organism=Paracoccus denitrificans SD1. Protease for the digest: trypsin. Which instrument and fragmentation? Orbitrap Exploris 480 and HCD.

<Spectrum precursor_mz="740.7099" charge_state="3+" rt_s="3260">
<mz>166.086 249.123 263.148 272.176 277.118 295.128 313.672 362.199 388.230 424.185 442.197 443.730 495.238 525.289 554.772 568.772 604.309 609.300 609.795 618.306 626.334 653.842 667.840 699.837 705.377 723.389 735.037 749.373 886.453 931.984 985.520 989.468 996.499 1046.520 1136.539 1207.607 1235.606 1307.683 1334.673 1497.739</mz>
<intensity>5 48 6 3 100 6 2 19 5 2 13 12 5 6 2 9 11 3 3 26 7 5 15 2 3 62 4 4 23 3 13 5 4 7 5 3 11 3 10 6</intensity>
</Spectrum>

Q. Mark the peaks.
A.
249.123: int(EF-CO)
263.148: y5++
277.118: int(EF)
313.672: y6++
362.199: y7++
388.230: y4
443.730: y8++
495.238: b8++
525.289: y5
568.772: b9++
609.795: b10-NH3++
618.306: b10++
626.334: y6
667.840: b11++
705.377: y7-H2O
723.389: y7
735.037: precursor-NH3+++
749.373: b12++
886.453: y8
985.520: y9
989.468: b8
1046.520: y18++
1136.539: b9
1207.607: a10
1235.606: b10
1334.673: b11
1497.739: b12

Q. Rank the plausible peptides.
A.
1. KTEFRPDDFVVYPTHGVGR (confidence 0.99)

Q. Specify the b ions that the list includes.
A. b8, b9, b10, b11 and b12.

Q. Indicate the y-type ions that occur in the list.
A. y4, y5, y6, y7, y8, y9 and y18.

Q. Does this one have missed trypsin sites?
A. 1 found, after K1.